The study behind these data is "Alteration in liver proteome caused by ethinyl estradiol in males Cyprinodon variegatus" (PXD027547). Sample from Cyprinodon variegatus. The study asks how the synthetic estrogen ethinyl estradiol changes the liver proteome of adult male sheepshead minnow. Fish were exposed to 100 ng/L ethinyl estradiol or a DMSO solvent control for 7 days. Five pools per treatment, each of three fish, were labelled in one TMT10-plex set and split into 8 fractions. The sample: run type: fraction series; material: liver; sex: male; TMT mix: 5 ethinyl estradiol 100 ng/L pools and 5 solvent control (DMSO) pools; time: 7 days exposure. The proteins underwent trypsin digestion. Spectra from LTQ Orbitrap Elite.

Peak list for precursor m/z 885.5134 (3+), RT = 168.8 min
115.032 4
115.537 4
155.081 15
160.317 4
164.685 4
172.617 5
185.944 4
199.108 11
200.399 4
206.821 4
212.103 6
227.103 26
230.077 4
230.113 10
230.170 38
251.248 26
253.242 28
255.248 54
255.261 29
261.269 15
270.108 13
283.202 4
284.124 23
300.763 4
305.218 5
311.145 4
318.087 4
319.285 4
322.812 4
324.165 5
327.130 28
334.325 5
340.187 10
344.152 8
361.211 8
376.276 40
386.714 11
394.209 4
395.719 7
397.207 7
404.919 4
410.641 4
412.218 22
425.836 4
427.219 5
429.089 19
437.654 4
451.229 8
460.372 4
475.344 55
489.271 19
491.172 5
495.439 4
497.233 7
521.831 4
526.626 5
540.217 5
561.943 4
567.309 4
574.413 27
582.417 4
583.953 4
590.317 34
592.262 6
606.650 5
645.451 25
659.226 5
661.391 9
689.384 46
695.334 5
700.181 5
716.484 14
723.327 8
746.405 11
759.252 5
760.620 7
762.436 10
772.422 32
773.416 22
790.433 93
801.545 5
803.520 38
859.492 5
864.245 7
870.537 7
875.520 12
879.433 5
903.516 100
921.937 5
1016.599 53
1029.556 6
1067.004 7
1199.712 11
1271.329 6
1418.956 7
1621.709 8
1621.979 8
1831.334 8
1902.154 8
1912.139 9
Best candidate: (+229.16)-MQTVTLIPGDGIGPEISAAVVK(+229.16)
Probability correct: 0.99
Mods: a TMT 6/10/11-plex tag on the N-terminus and a TMT 6/10/11-plex tag on K22
Molecular formula: C113[13C]8H206N26[15N]2O35S
Monoisotopic mass: 2653.5130 Da
Precursor error: +2.0 ppm
Cleavages seen: 14 of 21
Protein: Isocitrate dehydrogenase [NAD] subunit, mitochondrial (IDH3A, A0A3Q2C8Y4)
Location: 31-52
Taxon: Cyprinodon variegatus
Cleavage: one end was not made by the enzyme
Order not shown by the fragments: P8-I12, G13-I16
Explained peaks: 376.276 = y1 | 475.344 = y2 | 574.413 = y3 | 645.451 = y4 | 716.484 = y5 | 803.520 = y6 | 1199.712 = y10 | 361.211 = b1 | 489.271 = b2 | 590.317 = b3 | 689.384 = b4 | 790.433 = b5 | 903.516 = b6 | 1016.599 = b7 | 762.436 = y14-H2O^2+ | 772.422 = b5-H2O | 661.391 = a4 | 875.520 = a6 | 155.081 = internal-PG | 199.108 = internal-PE-CO | 212.103 = internal-QT-H2O | 227.103 = internal-PE | 230.077 = internal-GDG | 230.113 = internal-QT | 270.108 = internal-PGD | 284.124 = internal-GPE | 327.130 = internal-PGDG | 340.187 = internal-PEI | 397.207 = internal-IGPE | 427.219 = internal-PEIS | 497.233 = internal-PGDGIG | 230.170 = cleaved tag